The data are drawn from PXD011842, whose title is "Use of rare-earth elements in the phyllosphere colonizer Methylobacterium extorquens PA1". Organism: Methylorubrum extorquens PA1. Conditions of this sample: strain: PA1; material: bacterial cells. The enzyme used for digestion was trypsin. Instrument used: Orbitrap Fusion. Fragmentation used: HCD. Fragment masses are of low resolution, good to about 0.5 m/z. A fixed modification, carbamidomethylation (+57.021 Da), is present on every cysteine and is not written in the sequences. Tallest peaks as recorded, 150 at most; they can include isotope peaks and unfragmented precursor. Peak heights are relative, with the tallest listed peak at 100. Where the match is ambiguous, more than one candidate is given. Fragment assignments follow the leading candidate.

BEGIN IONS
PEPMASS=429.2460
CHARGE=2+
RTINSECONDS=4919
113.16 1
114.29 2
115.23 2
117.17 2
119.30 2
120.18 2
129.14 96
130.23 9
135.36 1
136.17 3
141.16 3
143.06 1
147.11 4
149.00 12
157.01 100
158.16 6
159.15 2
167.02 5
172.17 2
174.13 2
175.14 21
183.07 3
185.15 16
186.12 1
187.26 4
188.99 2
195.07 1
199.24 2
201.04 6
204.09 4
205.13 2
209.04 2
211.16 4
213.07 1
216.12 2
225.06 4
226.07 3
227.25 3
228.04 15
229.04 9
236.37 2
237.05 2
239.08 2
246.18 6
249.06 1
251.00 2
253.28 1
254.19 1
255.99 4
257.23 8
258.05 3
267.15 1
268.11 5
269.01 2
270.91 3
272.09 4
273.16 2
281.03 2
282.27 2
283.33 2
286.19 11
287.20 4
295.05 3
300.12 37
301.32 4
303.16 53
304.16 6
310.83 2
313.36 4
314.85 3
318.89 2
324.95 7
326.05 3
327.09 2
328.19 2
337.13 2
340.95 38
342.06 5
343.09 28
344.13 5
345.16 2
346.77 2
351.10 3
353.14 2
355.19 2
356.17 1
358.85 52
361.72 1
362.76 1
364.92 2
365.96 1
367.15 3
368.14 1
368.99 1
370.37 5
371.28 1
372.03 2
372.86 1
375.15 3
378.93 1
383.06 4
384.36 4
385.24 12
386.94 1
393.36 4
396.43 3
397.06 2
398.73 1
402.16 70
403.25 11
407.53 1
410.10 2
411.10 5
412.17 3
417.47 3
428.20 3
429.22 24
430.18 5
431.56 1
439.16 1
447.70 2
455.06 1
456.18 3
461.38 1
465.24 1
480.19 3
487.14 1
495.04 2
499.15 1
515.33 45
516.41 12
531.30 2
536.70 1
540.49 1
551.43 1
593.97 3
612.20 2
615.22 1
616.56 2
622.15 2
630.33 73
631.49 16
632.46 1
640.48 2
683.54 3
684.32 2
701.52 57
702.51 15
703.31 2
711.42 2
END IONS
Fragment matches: 129.14 a1, 157.01 b1, 175.14 y1, 228.04 b2, 246.18 y2, 286.19 y3-NH3, 303.16 y3, 343.09 b3, 385.24 y4-NH3, 402.16 y4, 403.25 y4 isotope, 456.18 b4, 515.33 y5, 516.41 y5 isotope, 630.33 y6, 631.49 y6 isotope, 701.52 y7, 702.51 y7 isotope
Possible sequences:
1. (carb)-LADLVGAR	85%
Molecular formula: C36H64N12O12
Mass error: +0.9 ppm
Matched intensity: 56%
Cleavages seen: 7 of 7
Taxon: Methylorubrum extorquens
Observed mass: 856.477 Da